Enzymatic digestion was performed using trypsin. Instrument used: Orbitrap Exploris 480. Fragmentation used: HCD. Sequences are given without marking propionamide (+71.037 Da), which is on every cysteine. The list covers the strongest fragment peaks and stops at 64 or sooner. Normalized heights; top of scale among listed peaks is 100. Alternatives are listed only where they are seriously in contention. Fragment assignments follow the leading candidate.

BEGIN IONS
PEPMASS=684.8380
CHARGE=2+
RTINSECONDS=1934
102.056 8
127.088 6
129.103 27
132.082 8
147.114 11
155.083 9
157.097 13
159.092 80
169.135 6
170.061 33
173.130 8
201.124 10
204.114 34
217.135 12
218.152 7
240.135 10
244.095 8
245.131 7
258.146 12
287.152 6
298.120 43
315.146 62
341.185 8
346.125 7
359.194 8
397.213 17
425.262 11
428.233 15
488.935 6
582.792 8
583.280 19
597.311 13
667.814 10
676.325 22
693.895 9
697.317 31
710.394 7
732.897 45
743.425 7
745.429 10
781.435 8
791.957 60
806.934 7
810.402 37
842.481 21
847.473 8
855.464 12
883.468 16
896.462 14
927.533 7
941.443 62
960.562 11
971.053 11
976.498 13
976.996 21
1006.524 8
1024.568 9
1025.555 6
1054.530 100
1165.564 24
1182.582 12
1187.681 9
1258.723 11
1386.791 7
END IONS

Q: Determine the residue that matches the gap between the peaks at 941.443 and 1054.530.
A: Measured gap 113.087 versus residue mass 113.084: a match to leucine or isoleucine (L/I).

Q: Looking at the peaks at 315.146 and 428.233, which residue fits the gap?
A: The observed gap, 113.087, agrees with the residue mass of leucine or isoleucine (L/I), 113.084.

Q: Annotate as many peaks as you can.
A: {"147.114": "y1+ +K", "397.213": "y3+ +SY", "583.280": "y5+ +GE", "697.317": "y6+ +N", "810.402": "y7+ +I", "941.443": "y8+ +M", "1054.530": "y9+ +I", "1182.582": "y10+ +Q", "315.146": "b2+ +WQ", "428.233": "b3+ +I", "129.103": "y1-H2O+", "1165.564": "y10-NH3+", "582.792": "y10-H2O++", "298.120": "b2-NH3+", "287.152": "a2+", "676.325": "precursor-NH3++", "245.131": "int. IM", "102.056": "imm. E", "159.092": "imm. W"}

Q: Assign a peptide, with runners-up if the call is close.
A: WQIMINGESYK
Est. probability: 0.99
Likely co-fragmented peptide: ISGLTPVQANILKQEMLAK, charge 3, m/z 685.40; its peaks: b2+ 201.124, y2+ 218.152, b3+ 258.146, y7+ 847.473, y8+ 960.562, y10+ 1187.681, y11+ 1258.723, y12+ 1386.791